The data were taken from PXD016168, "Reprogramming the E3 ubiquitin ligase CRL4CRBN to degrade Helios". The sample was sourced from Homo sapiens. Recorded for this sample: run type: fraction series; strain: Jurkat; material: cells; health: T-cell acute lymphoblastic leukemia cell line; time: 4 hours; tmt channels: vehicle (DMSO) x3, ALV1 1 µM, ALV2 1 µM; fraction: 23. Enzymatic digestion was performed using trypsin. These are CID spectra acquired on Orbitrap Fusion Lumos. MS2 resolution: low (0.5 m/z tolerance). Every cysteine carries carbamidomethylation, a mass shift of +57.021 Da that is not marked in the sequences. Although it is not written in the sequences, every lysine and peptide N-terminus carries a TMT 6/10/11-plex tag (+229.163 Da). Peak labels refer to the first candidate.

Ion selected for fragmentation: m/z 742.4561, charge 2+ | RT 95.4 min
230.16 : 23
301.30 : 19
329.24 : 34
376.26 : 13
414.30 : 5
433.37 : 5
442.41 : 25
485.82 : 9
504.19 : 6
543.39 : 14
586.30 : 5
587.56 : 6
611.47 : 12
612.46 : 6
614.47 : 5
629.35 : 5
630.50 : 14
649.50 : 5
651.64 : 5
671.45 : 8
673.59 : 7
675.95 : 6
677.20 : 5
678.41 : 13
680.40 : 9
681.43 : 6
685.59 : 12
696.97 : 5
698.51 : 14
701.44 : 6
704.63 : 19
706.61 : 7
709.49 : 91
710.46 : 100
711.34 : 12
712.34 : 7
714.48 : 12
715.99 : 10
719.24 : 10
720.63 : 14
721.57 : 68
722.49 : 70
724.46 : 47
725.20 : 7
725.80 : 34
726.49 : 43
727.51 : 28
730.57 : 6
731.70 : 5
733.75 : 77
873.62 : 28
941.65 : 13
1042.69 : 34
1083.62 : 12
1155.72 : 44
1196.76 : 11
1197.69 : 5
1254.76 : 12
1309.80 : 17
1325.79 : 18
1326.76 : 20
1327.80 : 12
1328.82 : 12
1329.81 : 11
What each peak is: 611.47 [y5]; 941.65 [y8 +SDQ]; 1042.69 [y9 +T]; 1155.72 [y10 +I]; 329.24 [b1 +V]; 442.41 [b2 +I]; 543.39 [b3 +T]; 630.50 [b4 +S]; 873.62 [b6 +DQ]; 1083.62 [b8 +PI]; 1196.76 [b9 +L]; 1309.80 [b10 +L]; 722.49 [y6-NH3]; 301.30 [a1]; 414.30 [a2]; 733.75 [precursor-H2O^2]; 1197.69 [b9 13C]
Proposed peptide: VITSDQPILLR - 99%
Modified residues: only the fixed ones
Chemical formula: C64[13C]4H119N16[15N]O19
Intensity explained: 36%
Organism: Homo sapiens
Observed mass: 1482.898 Da